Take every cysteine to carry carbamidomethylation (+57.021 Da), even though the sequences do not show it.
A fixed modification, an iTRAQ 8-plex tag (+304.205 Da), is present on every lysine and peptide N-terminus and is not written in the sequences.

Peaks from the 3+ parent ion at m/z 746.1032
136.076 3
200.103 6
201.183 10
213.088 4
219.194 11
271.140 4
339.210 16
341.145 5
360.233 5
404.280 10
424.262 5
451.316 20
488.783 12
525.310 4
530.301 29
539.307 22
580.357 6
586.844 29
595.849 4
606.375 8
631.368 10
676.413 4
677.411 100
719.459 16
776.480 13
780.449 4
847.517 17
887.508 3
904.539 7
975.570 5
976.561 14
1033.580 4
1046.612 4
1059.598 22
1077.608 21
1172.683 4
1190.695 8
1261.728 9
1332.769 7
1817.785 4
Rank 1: VTTLQETLAAQVPEK - 0.99
Molecular formula: C85[13C]14H170N24[15N]2O31; Error: -2.6 ppm; Precursor neutral mass: 2235.288 Da; Order not fixed by the main ion series: none
Assigned peaks: y1 451.316 | y2 580.357 | y3 677.411 | y3++ 339.210 | y4 776.480 | y5 904.539 | y6 975.570 | y7 1046.612 | b1 404.280 | b3 606.375 | b4 719.459 | b5 847.517 | b6 976.561 | b7 1077.608 | b8 1190.695 | b9 1261.728 | b10 1332.769 | y5-NH3 887.508 | b7-H2O 1059.598 | b8-H2O 1172.683 | AQ internal 200.103 | AAQ internal 271.140

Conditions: Derived from Phaeodactylum tricornutum. Conditions of this sample: material: cells; fraction: fraction 1. Acquired on LTQ Orbitrap Velos.